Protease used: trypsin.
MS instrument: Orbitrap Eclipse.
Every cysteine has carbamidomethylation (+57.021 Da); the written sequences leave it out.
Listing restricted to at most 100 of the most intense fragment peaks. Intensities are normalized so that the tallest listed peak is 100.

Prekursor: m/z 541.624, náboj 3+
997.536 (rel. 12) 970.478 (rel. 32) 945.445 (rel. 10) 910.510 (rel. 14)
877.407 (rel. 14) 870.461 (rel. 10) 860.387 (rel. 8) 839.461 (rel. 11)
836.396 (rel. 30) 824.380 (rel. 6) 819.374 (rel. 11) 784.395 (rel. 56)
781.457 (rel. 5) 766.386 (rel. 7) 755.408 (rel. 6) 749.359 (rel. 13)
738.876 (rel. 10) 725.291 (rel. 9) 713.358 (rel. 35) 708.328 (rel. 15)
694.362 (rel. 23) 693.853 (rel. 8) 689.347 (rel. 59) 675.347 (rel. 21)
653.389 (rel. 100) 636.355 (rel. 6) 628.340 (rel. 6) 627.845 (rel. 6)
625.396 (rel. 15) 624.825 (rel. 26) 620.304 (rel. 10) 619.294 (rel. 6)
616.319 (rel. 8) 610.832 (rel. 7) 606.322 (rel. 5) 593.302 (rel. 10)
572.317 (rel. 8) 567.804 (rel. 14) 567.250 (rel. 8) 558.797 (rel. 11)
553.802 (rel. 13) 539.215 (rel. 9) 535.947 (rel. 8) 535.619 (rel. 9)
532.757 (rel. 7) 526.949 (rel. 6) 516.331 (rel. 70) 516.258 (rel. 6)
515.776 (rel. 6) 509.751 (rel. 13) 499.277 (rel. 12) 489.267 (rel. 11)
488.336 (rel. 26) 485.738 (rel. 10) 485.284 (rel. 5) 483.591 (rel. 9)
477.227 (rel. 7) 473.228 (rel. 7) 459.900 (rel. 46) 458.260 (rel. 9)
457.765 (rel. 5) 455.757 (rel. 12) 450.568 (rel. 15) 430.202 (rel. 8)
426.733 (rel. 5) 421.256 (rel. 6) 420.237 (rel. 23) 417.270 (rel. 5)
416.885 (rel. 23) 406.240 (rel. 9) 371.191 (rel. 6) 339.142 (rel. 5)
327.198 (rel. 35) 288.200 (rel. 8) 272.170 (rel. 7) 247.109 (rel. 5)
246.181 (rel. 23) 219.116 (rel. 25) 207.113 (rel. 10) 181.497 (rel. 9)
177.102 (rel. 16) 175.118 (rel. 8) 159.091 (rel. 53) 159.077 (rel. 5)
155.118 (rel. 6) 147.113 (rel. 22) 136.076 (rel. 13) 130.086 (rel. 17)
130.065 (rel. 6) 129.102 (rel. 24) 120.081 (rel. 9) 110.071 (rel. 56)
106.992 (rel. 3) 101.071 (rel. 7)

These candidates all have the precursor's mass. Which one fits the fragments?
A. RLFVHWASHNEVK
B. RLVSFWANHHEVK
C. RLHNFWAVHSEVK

A: RLFVHWASHNEVK. Matched b and y ions per candidate: 20 for A, 5 for B and 5 for C.

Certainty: near certain
Assigned peaks: 110.071 -> imm H | 120.081 -> imm F | 129.102 -> y1-H2O | 130.086 -> y1-NH3 | 147.113 -> y1 | 159.077 -> int. AS | 159.091 -> imm W | 246.181 -> y2 | 327.198 -> b5^2 | 339.142 -> int. SHN | 420.237 -> b6^2 | 455.757 -> b7^2 | 477.227 -> y8-NH3^2 | 485.738 -> y8^2 | 488.336 -> a4 | 489.267 -> y4 | 499.277 -> b8^2 | 516.331 -> b4 | 535.619 -> prec-H2O^3 | 535.947 -> prec-NH3^3 | 558.797 -> b9-H2O^2 | 567.804 -> b9^2 | 624.825 -> b10^2 | 625.396 -> a5 | 636.355 -> b5-NH3 | 653.389 -> b5 | 689.347 -> b11^2 | 713.358 -> y6 | 738.876 -> b12^2 | 766.386 -> y7-H2O | 784.395 -> y7 | 839.461 -> b6 | 910.510 -> b7 | 970.478 -> y8 | 997.536 -> b8